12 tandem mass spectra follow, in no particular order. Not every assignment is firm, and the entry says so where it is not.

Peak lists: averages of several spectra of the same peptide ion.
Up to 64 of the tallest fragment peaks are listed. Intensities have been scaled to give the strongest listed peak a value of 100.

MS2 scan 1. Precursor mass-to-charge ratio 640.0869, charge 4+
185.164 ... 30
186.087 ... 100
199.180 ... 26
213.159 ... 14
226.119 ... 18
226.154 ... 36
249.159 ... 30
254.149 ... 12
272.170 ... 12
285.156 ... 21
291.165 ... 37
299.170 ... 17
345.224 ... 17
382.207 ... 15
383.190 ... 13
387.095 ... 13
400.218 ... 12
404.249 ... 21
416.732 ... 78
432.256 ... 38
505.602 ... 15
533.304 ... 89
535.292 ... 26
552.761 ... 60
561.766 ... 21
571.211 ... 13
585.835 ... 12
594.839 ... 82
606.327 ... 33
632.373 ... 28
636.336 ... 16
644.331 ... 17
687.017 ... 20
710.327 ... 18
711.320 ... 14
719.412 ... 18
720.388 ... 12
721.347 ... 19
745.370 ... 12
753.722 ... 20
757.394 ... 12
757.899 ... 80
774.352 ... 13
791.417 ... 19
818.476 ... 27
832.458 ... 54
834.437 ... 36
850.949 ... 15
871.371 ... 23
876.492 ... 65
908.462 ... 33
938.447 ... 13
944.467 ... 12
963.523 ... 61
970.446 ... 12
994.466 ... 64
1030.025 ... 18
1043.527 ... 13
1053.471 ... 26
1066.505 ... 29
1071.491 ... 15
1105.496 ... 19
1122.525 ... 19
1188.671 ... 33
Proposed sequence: ANITVN[+0.9840]KN[+0.9840]SVPNDPKSPFVTSGIR
Match confidence: very strong
Other candidates: none in contention
Explained intensity: 47%
Species: Escherichia coli
Assigned peaks: b2 at 186.087, int(PK) at 226.154, b3 at 299.170, y3 at 345.224, b4-H2O at 382.207, b4-NH3 at 383.190, b4 at 400.218, y4 at 432.256, y14+++ at 505.602, y5 at 533.304, y11-H2O++ at 585.835, y11++ at 594.839, y6 at 632.373, y19+++ at 687.017, y21+++ at 753.722, y14++ at 757.899, y22+++ at 791.417, y16++ at 850.949, y8 at 876.492, y17++ at 908.462, b9 at 944.467, y9 at 963.523, y19++ at 1030.025, b10 at 1043.527, y11 at 1188.671

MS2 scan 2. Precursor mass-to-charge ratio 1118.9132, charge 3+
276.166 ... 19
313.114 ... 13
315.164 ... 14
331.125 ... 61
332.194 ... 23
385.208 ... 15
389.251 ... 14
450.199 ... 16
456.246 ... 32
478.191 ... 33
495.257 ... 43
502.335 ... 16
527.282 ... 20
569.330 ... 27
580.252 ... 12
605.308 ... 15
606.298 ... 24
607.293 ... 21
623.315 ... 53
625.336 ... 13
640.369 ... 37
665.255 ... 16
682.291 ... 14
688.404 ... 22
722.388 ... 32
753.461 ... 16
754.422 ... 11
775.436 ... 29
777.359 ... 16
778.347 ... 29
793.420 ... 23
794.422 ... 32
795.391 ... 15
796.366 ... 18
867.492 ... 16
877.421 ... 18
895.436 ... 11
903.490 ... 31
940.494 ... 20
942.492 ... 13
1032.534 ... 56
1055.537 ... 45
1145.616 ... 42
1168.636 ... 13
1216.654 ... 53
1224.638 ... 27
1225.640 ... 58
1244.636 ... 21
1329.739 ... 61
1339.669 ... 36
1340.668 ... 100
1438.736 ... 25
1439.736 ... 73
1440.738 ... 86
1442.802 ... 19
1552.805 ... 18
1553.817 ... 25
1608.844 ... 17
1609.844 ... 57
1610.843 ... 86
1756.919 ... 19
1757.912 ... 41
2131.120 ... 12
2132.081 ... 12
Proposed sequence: AEIAAIALNPQMPDFN[+0.9840]NTILALEQSGELLTR
Match confidence: weak
Other candidates: AEIAAIALNPQMPDFNN[+0.9840]TILALEQSGELLTR (weak)
The peaks do not settle the modification site.
Species: Escherichia coli
Assigned peaks for the first candidate: y2 at 276.166, int(N[+0.9840]NT-H2O) at 313.114, int(N[+0.9840]NT) at 331.125, b4 at 385.208, y3 at 389.251, b5 at 456.246, int(FN[+0.9840]NT) at 478.191, y4 at 502.335, b6 at 569.330, b7 at 640.369, y6 at 688.404, y7 at 775.436, b9 at 867.492, y8 at 903.490, y9 at 1032.534, y10 at 1145.616, y11 at 1216.654, y22++ at 1244.636, y12 at 1329.739, y19 at 2132.081

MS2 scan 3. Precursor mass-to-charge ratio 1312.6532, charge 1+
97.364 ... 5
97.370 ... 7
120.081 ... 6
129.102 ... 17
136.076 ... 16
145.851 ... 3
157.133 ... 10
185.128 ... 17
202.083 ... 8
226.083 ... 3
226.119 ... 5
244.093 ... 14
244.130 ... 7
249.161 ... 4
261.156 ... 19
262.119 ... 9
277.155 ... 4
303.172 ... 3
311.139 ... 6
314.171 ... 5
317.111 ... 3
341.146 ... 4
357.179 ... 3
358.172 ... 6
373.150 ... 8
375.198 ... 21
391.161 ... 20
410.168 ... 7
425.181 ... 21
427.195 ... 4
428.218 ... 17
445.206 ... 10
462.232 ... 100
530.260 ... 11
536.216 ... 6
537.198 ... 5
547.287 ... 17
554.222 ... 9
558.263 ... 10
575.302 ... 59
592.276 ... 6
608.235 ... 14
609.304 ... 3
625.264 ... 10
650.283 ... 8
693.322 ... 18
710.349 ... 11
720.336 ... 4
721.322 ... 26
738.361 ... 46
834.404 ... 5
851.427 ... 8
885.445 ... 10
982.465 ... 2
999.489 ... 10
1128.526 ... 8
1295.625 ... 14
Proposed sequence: AIENFYISNNK
Match confidence: very strong
Other candidates: none in contention
Explained intensity: 61%
Species: Escherichia coli
Assigned peaks: immonium F at 120.081, y1-H2O at 129.102, immonium Y at 136.076, a2 at 157.133, b2 at 185.128, int(SN) at 202.083, int(EN-H2O) at 226.083, int(EN) at 244.093, int(YI-CO) at 249.161, y2 at 261.156, int(NF) at 262.119, int(YI) at 277.155, int(FY) at 311.139, b3 at 314.171, int(IEN) at 357.179, int(ENF-H2O) at 373.150, y3 at 375.198, int(ENF) at 391.161, int(NFY) at 425.181, b4 at 428.218, y4 at 462.232, int(ENFY) at 554.222, b5-NH3 at 558.263, b6-H2O at 720.336, b6-NH3 at 721.322, b7-NH3 at 834.404, b7 at 851.427, y7 at 885.445, y8-NH3 at 982.465, y8 at 999.489, y9 at 1128.526, precursor-NH3 at 1295.625

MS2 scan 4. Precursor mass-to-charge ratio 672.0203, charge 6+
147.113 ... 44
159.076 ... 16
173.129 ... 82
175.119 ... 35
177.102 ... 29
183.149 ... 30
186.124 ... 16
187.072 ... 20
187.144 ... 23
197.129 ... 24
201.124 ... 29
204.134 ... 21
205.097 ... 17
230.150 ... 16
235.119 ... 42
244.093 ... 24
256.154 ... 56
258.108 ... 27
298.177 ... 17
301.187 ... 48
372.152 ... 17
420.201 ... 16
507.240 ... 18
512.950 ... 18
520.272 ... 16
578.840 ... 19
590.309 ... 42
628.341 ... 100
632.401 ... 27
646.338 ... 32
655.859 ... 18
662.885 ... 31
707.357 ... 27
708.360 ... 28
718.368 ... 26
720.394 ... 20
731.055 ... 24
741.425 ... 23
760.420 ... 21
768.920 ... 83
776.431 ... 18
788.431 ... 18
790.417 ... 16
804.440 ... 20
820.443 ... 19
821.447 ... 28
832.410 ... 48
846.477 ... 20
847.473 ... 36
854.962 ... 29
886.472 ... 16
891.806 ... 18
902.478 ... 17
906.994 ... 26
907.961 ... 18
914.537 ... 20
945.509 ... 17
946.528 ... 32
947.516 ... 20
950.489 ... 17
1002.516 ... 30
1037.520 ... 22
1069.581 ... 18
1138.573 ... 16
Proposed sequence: AGDQIQSGVDAAIKPGNTLPMRNIPVGSTVHNVEMKPGK
Match confidence: strong
Other candidates: none in contention
Explained intensity: 16%
Species: Escherichia coli
Assigned peaks: y1 at 147.113, y2-H2O at 186.124, y2 at 204.134, b3 at 244.093, y3 at 301.187, b4 at 372.152, y9++ at 520.272, y20+++ at 731.055, y7 at 788.431, y15++ at 790.417, y25+++ at 891.806, y8 at 902.478

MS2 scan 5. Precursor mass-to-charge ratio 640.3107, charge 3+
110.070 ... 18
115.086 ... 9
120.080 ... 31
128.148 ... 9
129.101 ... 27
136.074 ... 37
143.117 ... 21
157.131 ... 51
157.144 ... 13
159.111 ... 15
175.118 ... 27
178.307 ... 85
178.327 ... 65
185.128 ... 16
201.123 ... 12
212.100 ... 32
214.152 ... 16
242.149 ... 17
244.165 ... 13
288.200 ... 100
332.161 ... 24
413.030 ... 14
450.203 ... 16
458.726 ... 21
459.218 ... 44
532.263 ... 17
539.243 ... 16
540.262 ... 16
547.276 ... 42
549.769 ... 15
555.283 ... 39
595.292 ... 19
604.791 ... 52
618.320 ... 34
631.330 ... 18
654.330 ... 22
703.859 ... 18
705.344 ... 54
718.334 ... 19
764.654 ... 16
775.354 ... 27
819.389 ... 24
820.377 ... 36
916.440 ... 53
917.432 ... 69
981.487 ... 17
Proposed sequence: AIM[+15.9949]ASDLGLNPN[+0.9840]SAGSDIR
Match confidence: moderate
Other candidates: AIM[+15.9949]ASDLGLN[+0.9840]PNSAGSDIR (very weak)
The peaks do not settle the modification site.
Species: Escherichia coli
Assigned peaks for the first candidate: a2 at 157.131, y1 at 175.118, b2 at 185.128, int(NP) at 212.100, y2 at 288.200, b3 at 332.161, y9-H2O++ at 450.203, y9++ at 459.218, y5 at 547.276, y6 at 618.320, y7 at 705.344, b7 at 718.334, b8 at 775.354, y8 at 820.377, y9 at 917.432

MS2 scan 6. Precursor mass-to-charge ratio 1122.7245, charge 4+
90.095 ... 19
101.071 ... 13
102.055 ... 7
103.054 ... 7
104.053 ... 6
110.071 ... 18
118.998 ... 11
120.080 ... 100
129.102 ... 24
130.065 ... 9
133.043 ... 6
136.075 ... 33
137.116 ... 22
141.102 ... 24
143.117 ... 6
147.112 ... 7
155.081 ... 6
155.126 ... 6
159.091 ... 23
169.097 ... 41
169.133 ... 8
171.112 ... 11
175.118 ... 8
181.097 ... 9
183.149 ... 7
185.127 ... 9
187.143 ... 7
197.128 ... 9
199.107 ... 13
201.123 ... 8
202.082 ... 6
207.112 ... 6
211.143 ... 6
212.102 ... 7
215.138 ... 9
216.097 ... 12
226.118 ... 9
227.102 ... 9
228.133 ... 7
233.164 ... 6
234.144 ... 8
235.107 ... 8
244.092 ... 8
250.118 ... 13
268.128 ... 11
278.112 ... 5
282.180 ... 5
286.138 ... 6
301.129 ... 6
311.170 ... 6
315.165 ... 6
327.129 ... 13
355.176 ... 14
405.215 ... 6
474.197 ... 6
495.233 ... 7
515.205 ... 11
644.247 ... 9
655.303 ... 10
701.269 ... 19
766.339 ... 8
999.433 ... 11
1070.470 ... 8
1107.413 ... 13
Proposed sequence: AKDGEHQTVM[+15.9949]MGWTGDN[+0.9840]GDPDNFFATLFSC[+57.0215]AASEQGSNYSK
Match confidence: very weak
Other candidates: AKDGEHQTVMM[+15.9949]GWTGDN[+0.9840]GDPDNFFATLFSC[+57.0215]AASEQGSNYSK (very weak); AKDGEHQTVM[+15.9949]MGWTGDNGDPDN[+0.9840]FFATLFSC[+57.0215]AASEQGSNYSK (very weak)
The peaks do not settle the modification site.
Assigned peaks for the first candidate: immonium Q at 101.071, immonium E at 102.055, immonium M at 104.053, immonium H at 110.071, immonium F at 120.080, y1-H2O at 129.102, immonium C(cam) at 133.043, immonium Y at 136.075, y1 at 147.112, immonium W at 159.091, y3++ at 199.107, y2 at 234.144, b3 at 315.165, int(PDN) at 327.129, int(PDNF) at 474.197, y6 at 655.303, b7 at 766.339, y9 at 999.433, y10 at 1070.470

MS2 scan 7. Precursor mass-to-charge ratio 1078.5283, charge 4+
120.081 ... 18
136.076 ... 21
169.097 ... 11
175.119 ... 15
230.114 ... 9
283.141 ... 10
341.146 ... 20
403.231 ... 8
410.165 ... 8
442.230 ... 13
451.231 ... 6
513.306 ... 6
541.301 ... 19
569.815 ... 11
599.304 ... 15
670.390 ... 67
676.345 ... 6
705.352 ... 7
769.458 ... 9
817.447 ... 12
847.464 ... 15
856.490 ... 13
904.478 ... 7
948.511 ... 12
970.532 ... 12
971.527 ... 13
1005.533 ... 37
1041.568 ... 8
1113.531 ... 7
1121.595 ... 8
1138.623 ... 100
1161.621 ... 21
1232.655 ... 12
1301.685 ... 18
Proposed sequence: AGIEAVYLSGWQVAADAN[+0.9840]LAASM[+15.9949]YPDQSLYPANSVPAVVER
Match confidence: strong
Other candidates: none in contention
Explained intensity: 71%
Species: Escherichia coli
Assigned peaks: immonium Y at 136.076, int(PA) at 169.097, y1 at 175.119, int(AAS) at 230.114, int(PAN) at 283.141, int(PDQ) at 341.146, y3 at 403.231, b5 at 442.230, a6 at 513.306, b6 at 541.301, y11++ at 569.815, y6 at 670.390, y7 at 769.458, b8 at 817.447, y8 at 856.490, b9 at 904.478, y9 at 970.532, y9 isotope at 971.527, y10 at 1041.568, y11-NH3 at 1121.595, y11 at 1138.623, y12 at 1301.685

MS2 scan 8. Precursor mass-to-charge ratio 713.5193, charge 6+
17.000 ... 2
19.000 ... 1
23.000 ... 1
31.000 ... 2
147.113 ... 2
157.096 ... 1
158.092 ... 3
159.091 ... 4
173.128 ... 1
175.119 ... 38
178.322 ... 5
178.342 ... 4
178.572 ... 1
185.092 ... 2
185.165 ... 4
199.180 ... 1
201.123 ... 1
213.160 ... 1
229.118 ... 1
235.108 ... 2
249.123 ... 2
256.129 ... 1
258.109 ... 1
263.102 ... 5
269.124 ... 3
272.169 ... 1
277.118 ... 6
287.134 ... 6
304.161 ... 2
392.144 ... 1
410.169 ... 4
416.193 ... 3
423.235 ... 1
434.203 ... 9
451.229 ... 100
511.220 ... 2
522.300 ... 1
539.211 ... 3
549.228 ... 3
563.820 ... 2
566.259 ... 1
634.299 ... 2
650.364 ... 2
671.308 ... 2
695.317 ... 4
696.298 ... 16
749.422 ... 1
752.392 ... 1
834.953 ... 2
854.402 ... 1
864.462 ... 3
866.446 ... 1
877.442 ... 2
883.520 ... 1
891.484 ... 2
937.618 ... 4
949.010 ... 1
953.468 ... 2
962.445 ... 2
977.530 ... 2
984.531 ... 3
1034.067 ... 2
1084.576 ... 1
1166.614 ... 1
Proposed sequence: AAGEKPENGVFWESAGEGEYTVADITKEDRGTEITLHLR
Match confidence: strong
Other candidates: none in contention
Explained intensity: 21%
Species: Escherichia coli
Assigned peaks: y1-NH3 at 158.092, immonium W at 159.091, y1 at 175.119, b5++ at 229.118, int(AGE) at 258.109, int(GVF) at 304.161, y14++ at 834.953, b9 at 854.402, y15++ at 891.484, y16++ at 949.010, b10 at 953.468, y17++ at 984.531, y18++ at 1034.067, y19++ at 1084.576

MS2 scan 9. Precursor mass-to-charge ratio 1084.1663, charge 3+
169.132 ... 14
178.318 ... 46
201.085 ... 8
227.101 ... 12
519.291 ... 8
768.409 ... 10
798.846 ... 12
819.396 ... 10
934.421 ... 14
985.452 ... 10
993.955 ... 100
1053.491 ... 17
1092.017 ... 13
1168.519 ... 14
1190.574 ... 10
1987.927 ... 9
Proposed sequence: AEEDNPESPVPVPPSAESHLN[+0.9840]GFNTDQMLK
Match confidence: weak
Other candidates: none in contention
Assigned peaks: b2 at 201.085, int(PE) at 227.101, y4 at 519.291, y18++ at 993.955, y9 at 1053.491, y20++ at 1092.017, y10 at 1168.519

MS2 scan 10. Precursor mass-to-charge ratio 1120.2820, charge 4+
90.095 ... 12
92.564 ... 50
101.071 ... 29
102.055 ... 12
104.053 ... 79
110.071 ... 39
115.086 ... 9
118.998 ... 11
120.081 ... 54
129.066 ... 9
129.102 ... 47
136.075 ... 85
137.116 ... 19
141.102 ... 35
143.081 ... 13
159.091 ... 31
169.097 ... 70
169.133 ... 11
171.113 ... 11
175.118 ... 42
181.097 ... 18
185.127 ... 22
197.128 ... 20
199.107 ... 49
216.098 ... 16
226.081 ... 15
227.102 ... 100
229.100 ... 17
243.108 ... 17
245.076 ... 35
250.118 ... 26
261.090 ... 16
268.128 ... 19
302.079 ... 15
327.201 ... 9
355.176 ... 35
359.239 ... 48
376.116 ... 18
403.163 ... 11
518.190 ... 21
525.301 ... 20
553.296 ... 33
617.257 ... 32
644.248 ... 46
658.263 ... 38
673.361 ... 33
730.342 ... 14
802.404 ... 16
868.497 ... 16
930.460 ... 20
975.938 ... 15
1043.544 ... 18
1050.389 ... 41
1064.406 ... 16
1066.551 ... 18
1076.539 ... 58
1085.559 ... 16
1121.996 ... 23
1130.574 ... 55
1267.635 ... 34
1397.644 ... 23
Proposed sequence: AAMEDVLKVQDQN[+0.9840]QIPELNVYQCGTYQMHSLQEAQDIAR
Match confidence: moderate
Other candidates: AAMEDVLKVQDQNQIPELN[+0.9840]VYQCGTYQMHSLQEAQDIAR (very weak)
The peaks do not settle the modification site.
Species: Escherichia coli
Assigned peaks for the first candidate: immonium Q at 101.071, immonium E at 102.055, immonium M at 104.053, immonium H at 110.071, a2 at 115.086, immonium Y at 136.075, b2 at 143.081, y1 at 175.118, int(LNV) at 327.201, y3 at 359.239, int(MED) at 376.116, b4 at 403.163, b5 at 518.190, int(PELNV) at 553.296, b6 at 617.257, y6 at 673.361, b7 at 730.342, y7 at 802.404, y8 at 930.460, y17++ at 975.938, y9 at 1043.544, b10 at 1085.559, y10 at 1130.574, y11 at 1267.635, y24++ at 1397.644

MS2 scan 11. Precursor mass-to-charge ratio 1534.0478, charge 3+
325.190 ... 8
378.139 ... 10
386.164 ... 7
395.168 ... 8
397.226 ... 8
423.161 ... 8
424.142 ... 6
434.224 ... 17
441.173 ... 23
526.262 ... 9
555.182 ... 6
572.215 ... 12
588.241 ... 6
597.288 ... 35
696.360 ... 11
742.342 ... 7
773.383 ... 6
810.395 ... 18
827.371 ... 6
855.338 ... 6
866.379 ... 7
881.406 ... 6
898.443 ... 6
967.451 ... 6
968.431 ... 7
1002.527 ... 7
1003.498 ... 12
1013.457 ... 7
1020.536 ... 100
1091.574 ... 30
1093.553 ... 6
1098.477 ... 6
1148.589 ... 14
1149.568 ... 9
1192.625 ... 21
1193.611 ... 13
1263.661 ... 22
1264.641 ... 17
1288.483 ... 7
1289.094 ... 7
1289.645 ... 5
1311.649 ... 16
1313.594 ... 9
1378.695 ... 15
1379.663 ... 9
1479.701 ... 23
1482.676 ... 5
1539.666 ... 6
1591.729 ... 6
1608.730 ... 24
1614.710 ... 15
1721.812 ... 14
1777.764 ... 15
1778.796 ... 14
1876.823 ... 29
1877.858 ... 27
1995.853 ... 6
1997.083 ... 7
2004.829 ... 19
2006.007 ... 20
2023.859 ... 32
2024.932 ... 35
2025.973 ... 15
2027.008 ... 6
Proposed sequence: AANEVGAWVIHYSTDYVFPGN[+0.9840]GDMPWLETDATAPLNVYGETK
Match confidence: strong
Other candidates: none in contention
Explained intensity: 47%
Species: Escherichia coli
Assigned peaks: int(PLN) at 325.190, b4 at 386.164, int(PWL) at 397.226, y4 at 434.224, int(PWLE) at 526.262, y5 at 597.288, y6 at 696.360, int(PWLETD) at 742.342, y7 at 810.395, b9-NH3 at 881.406, b9 at 898.443, y9-H2O at 1002.527, y9-NH3 at 1003.498, y9 at 1020.536, y10 at 1091.574, b11 at 1148.589, y11 at 1192.625, y11 isotope at 1193.611, y12 at 1263.661, y24++ at 1289.094, b12 at 1311.649, y13 at 1378.695, y14 at 1479.701, b14-NH3 at 1482.676, y15-NH3 at 1591.729

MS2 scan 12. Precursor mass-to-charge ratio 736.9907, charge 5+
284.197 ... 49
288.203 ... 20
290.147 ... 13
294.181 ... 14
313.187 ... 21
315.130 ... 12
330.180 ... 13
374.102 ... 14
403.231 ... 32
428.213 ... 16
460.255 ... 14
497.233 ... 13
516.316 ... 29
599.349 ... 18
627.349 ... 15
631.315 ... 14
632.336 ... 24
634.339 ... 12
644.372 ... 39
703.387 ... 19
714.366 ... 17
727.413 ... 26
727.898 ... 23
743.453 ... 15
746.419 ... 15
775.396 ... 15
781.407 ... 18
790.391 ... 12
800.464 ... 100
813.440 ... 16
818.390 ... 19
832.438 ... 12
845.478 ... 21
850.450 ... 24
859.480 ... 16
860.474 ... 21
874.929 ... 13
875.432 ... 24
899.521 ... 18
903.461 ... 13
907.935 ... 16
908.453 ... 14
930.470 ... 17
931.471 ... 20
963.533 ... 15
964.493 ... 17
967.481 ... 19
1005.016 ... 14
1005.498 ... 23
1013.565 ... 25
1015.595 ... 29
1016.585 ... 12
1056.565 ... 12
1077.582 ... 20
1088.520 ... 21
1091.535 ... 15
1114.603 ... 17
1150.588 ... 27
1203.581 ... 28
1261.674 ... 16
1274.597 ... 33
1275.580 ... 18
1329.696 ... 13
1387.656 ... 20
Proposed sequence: AAVAFLGTAIDAGHTN[+0.9840]VLALQSSAAGSATNVGVQILDR
Match confidence: strong
Other candidates: none in contention
Explained intensity: 33%
Species: Escherichia coli
Assigned peaks: int(VLA) at 284.197, y2 at 290.147, b4 at 313.187, y3 at 403.231, b5 at 460.255, y4 at 516.316, y5-NH3 at 627.349, y5 at 644.372, y15-NH3++ at 727.898, y6 at 743.453, y7 at 800.464, y8 at 899.521, y9 at 1013.565, y10 at 1114.603, y13 at 1329.696

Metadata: The sample originates from Escherichia coli. Dissociation method: HCD.